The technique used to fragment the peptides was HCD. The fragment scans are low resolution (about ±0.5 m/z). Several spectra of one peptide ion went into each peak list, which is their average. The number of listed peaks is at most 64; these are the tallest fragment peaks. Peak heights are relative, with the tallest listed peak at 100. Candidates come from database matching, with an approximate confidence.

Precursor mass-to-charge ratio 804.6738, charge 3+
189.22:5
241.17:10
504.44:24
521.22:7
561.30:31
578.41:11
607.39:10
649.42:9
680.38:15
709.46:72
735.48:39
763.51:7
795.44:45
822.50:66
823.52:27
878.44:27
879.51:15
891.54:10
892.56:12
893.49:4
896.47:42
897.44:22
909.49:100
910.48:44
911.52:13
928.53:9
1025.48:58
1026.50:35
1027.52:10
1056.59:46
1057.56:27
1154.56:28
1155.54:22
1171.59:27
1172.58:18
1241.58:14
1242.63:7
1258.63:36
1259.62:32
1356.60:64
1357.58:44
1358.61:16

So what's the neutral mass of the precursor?
Neutral mass = 3 × (m/z − 1.00728) = 2411.000 Da.

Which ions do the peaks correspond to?
735.48: y6
822.50: y7
909.49: y8
1056.59: y9
1171.59: y10
1258.63: y11
561.30: b5
795.44: b7
896.47: b8
1025.48: b9
1154.56: b10
1241.58: b11
1356.60: b12
891.54: y8-H2O
892.56: y8-NH3
878.44: b8-H2O
504.44: b9-H2O^2+
680.38: a6
823.52: y7 iso1
879.51: b8-H2O iso1
893.49: y8-NH3 iso1
897.44: b8 iso1
910.48: y8 iso1
1026.50: b9 iso1
1057.56: y9 iso1
1155.54: b10 iso1
1172.58: y10 iso1
1242.63: b11 iso1
1259.62: y11 iso1
1357.58: b12 iso1

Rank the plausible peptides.
RDDSSFSTEESDFSSSETDRK
Match confidence: 99%
Close rivals: none in contention

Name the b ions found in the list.
b5, b7, b8, b9, b10, b11 and b12.

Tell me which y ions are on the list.
y6, y7, y8, y9, y10 and y11.